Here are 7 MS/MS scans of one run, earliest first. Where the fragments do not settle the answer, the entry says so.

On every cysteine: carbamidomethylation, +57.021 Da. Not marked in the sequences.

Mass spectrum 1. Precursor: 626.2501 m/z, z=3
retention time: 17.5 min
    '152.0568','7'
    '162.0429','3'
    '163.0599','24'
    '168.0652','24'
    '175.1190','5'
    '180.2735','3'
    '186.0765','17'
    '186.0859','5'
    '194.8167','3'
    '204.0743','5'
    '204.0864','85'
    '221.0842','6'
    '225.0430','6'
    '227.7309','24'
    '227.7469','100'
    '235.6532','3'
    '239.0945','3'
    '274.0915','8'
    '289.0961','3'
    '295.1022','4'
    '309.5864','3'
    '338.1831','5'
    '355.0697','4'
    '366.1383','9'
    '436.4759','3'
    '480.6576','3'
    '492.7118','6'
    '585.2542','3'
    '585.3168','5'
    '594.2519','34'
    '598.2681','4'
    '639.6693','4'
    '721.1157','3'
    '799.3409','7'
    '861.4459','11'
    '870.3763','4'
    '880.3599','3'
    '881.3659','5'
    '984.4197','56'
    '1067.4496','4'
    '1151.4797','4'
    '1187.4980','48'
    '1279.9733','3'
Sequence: N[Glycan:HexNAc2Hex3]ASNMEYR (0.90)
Monoisotopic mass: 1875.7303 Da; Explained intensity: 54%; Measured neutral mass: 1875.728 Da; Stretches of unproven order: S3-N4, M5-E6
Ions assigned:
- 204.0864: oxonium HexNAc
- 984.4197: Y0
- 1187.4980: Y1
- 594.2519: Y1^2+
- 168.0652: oxonium HexNAc-2H2O
- 186.0765: oxonium HexNAc-H2O
- 366.1383: oxonium HexHexNAc
- 799.3409: y6
- 492.7118: Y0^2+
- 186.0859: b2
- 338.1831: y2
- 175.1190: y1
- 870.3763: y7
- 598.2681: y4

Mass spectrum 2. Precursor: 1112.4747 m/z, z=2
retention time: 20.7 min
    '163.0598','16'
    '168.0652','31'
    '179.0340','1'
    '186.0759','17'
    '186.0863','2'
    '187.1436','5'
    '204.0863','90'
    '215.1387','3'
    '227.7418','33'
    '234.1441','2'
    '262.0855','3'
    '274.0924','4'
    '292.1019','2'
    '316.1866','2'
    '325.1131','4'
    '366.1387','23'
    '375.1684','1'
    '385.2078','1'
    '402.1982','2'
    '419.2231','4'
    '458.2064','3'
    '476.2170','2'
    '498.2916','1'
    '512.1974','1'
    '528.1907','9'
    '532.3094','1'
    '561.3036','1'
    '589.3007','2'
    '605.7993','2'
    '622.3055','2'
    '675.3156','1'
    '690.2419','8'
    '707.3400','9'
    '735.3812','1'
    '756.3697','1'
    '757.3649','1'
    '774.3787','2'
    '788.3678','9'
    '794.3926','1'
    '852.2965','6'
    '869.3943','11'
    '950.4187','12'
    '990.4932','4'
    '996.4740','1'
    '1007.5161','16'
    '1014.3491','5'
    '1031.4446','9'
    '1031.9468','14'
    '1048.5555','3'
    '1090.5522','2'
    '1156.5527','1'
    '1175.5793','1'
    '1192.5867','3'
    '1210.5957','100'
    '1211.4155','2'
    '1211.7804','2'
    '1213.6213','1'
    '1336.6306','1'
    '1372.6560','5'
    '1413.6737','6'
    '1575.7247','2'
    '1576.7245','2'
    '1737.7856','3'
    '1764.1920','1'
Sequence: NVTLSCVSK plus an N-glycan near 1216 Da; its composition is open (0.90)
Measured neutral mass: 2222.935 Da
Ions assigned:
- 1210.5957: Y1
- 204.0863: oxonium HexNAc
- 168.0652: oxonium HexNAc-2H2O
- 366.1387: oxonium HexHexNAc
- 186.0759: oxonium HexNAc-H2O
- 1007.5161: Y0
- 950.4187: Y5^2+
- 869.3943: Y4^2+
- 528.1907: oxonium Hex2HexNAc
- 707.3400: Y2^2+
- 788.3678: Y3^2+
- 1413.6737: Y2
- 187.1436: int TL-CO
- 1737.7856: Y4
- 215.1387: int TL
- 1576.7245: Y3 13C
- 234.1441: y2
- 1575.7247: Y3
- 774.3787: b7
- 605.7993: Y1^2+
- 476.2170: y4-NH3
- 316.1866: y3-NH3
- 757.3649: b7-NH3
- 756.3697: b7-H2O
- 794.3926: y7
- 675.3156: b6

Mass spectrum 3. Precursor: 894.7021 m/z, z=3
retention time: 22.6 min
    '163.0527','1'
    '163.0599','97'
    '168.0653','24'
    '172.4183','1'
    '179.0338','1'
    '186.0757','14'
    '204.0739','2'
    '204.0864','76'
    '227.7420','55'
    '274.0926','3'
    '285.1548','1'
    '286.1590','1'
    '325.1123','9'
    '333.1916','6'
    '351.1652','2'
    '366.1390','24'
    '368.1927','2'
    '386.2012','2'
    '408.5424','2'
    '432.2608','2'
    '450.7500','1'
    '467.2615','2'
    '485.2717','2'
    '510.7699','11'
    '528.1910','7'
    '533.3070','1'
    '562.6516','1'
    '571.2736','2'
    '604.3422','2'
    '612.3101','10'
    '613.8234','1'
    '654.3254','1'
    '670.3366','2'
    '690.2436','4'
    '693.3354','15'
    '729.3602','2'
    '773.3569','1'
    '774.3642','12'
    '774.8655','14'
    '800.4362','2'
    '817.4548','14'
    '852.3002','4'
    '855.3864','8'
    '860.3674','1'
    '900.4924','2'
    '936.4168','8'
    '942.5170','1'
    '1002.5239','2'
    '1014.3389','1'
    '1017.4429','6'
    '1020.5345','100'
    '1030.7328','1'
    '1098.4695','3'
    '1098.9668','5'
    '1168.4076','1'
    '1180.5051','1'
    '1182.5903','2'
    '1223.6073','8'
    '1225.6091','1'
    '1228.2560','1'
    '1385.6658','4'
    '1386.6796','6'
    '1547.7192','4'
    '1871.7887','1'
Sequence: VN[Glycan:HexNAc2Hex9]ATVWK (0.90)
Monoisotopic mass: 2681.0836 Da; Explained intensity: 62%; Measured neutral mass: 2681.084 Da; Stretches of unproven order: V1-N2, W6-K7
Ions assigned:
- 1020.5345: Y1
- 204.0864: oxonium HexNAc
- 366.1390: oxonium HexHexNAc
- 168.0653: oxonium HexNAc-2H2O
- 693.3354: Y3^2+
- 774.8655: Y4^2+ 13C
- 186.0757: oxonium HexNAc-H2O
- 817.4548: Y0
- 774.3642: Y4^2+
- 510.7699: Y1^2+
- 612.3101: Y2^2+
- 855.3864: Y5^2+
- 1223.6073: Y2
- 528.1910: oxonium Hex2HexNAc
- 333.1916: y2
- 1386.6796: Y3 13C
- 1385.6658: Y3
- 1547.7192: Y4
- 368.1927: b4-H2O
- 467.2615: b5-H2O
- 386.2012: b4
- 408.5424: Y2^3+
- 604.3422: y5
- 485.2717: b5
- 432.2608: y3
- 654.3254: b6-NH3
- 533.3070: y4
- 285.1548: b3

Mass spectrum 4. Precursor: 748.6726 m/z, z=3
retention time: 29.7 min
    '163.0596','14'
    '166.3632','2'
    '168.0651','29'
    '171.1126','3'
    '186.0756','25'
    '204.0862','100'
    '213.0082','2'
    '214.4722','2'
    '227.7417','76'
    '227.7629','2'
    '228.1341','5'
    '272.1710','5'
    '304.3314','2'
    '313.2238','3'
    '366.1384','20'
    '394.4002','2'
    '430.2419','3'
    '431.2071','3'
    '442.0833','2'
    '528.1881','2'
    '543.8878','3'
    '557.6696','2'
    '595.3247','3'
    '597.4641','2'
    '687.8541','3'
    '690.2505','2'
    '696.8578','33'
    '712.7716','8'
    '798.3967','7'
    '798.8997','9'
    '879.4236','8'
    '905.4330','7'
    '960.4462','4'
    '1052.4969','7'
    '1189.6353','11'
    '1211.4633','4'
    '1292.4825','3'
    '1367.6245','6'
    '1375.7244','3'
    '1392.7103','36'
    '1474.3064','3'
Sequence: unidentified
Measured neutral mass: 2242.996 Da

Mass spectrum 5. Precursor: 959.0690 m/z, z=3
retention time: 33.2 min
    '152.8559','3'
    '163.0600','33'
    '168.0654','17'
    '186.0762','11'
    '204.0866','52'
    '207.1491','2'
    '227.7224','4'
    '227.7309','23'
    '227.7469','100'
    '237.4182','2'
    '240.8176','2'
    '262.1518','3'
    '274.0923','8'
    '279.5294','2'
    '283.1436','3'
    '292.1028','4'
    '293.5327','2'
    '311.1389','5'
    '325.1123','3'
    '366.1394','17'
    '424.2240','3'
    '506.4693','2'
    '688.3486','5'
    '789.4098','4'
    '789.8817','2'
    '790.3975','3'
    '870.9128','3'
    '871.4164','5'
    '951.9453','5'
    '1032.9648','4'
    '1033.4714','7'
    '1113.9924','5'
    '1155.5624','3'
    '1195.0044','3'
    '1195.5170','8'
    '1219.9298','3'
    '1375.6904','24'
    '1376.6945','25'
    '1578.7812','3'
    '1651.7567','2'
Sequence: FYLYPNISR plus an N-glycan near 1703 Da; its composition is open (0.90)
Measured neutral mass: 2874.185 Da
Ions assigned:
- 204.0866: oxonium HexNAc
- 1376.6945: Y1 13C
- 1375.6904: Y1
- 366.1394: oxonium HexHexNAc
- 168.0654: oxonium HexNAc-2H2O
- 186.0762: oxonium HexNAc-H2O
- 1033.4714: Y5^2+ 13C
- 871.4164: Y3^2+ 13C
- 951.9453: Y4^2+
- 311.1389: b2
- 688.3486: Y1^2+
- 1032.9648: Y5^2+
- 870.9128: Y3^2+
- 1578.7812: Y2
- 424.2240: b3
- 262.1518: y2
- 283.1436: a2
- 789.8817: Y2^2+

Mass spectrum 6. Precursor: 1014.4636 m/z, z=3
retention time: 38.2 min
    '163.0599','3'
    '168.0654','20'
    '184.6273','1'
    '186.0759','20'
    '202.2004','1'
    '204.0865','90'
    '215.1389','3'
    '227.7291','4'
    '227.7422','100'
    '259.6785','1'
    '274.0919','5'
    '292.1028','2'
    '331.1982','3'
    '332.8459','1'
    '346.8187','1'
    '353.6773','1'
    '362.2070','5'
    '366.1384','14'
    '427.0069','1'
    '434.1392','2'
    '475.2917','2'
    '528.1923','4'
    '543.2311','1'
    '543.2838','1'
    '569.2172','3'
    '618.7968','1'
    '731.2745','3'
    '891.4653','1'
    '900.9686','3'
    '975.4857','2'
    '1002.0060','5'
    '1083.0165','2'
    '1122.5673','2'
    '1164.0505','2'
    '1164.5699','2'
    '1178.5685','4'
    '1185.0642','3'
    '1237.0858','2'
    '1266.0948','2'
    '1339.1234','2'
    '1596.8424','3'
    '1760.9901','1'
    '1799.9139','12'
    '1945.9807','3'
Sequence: TLFLFPNQTGFPSK with an N-glycan of about 1445 Da, composition not settled (0.90)
Measured neutral mass: 3040.369 Da
Ions assigned:
- 204.0865: oxonium HexNAc
- 168.0654: oxonium HexNAc-2H2O
- 186.0759: oxonium HexNAc-H2O
- 366.1384: oxonium HexHexNAc
- 1799.9139: Y1
- 362.2070: b3
- 1002.0060: Y2^2+
- 528.1923: oxonium Hex2HexNAc
- 331.1982: y3
- 1945.9807: Y1+Fuc
- 1596.8424: Y0
- 215.1389: b2
- 1164.0505: Y4^2+
- 1122.5673: y10
- 975.4857: y9
- 475.2917: b4

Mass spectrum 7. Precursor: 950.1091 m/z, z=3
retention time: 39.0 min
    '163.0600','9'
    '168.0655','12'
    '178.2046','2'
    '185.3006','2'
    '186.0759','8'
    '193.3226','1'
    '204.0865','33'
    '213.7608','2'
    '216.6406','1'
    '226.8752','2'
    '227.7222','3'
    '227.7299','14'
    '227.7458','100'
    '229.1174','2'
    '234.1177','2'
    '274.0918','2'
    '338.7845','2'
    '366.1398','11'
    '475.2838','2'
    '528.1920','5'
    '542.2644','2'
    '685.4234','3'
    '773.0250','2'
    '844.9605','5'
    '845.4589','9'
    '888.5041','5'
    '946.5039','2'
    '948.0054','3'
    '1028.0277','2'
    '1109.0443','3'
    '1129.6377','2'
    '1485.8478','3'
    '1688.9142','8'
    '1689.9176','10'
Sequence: EVMSLLQPLNITK carrying about 1362 Da of N-glycan of unsettled composition (0.90)
Measured neutral mass: 2847.305 Da
Ions assigned:
- 204.0865: oxonium HexNAc
- 168.0655: oxonium HexNAc-2H2O
- 366.1398: oxonium HexHexNAc
- 1689.9176: Y1 13C
- 845.4589: Y1^2+ 13C
- 186.0759: oxonium HexNAc-H2O
- 1688.9142: Y1
- 844.9605: Y1^2+
- 528.1920: oxonium Hex2HexNAc
- 685.4234: y6
- 1485.8478: Y0
- 542.2644: b5-H2O
- 229.1174: b2
- 946.5039: Y2^2+
- 475.2838: y4

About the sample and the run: Enzyme: trypsin. Method used for fragmentation: HCD.